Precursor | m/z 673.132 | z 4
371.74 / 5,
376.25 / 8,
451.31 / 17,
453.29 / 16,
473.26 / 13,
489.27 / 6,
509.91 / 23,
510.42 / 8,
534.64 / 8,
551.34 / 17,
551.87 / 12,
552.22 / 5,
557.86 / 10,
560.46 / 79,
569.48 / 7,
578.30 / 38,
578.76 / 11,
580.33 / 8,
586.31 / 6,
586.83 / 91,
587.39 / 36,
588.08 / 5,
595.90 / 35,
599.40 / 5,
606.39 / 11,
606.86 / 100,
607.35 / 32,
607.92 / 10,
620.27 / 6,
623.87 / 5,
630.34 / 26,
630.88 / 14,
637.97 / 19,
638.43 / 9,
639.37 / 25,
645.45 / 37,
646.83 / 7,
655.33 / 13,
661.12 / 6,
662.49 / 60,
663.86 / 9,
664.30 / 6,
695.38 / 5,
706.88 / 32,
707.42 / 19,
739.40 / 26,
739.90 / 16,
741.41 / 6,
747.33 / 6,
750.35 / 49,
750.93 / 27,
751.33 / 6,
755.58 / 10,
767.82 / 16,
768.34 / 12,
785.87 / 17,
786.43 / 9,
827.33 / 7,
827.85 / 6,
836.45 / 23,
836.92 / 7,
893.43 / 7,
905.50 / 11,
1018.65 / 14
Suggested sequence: [TMTpro]-INLPYITASAEGPLHLDEK[TMTpro]
Match confidence: near certain
Modified residues: a TMTpro tag on the N-terminus and a TMTpro tag on K19; Formula: C110[13C]14H199N25[15N]4O36; Monoisotopic mass: 2688.4984 Da; Intensity explained: 41%; Bonds covered: 12 of 18; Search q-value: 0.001; Protein: Chaperone protein DnaK (dnaK, A0ABY3WRG9); Protein positions: 257-275; Species: Streptomyces formicae; Termini: one end was not made by the enzyme
Fragment assignments: 451.31: y(1) | 473.26: y(5)++ | 578.30: y(7)++ | 580.33: y(2) | 595.90: y(14)+++ or b(8)++ | 606.86: y(8)++ | 630.34: b(9)-H2O++ | 639.37: b(9)++ | 645.45: b(3) | 695.38: y(3) | 706.88: y(10)++ | 739.40: b(11)++ | 750.35: y(11)++ | 767.82: b(12)++ | 785.87: y(12)++ | 836.45: y(13)++ | 905.50: b(5) | 1018.65: b(6)

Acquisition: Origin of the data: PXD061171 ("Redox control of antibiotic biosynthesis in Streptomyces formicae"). The material is from Streptomyces formicae. The study examines how the formicamycin biosynthetic gene cluster in Streptomyces formicae is regulated by its pathway-specific regulators, including the redox-sensitive MarR-family repressor ForJ. Whole-cell proteomics compared wild type with a forJ deletion mutant grown on solid medium, using TMT16plex multiplexing with high-pH reversed-phase fractionation. The sample: material: whole-cell biomass; medium: SFM agar; time: 5 days growth. The digest was prepared with trypsin. Run on Orbitrap Eclipse, fragmented with CID. Fragment m/z values are accurate only to about 0.5.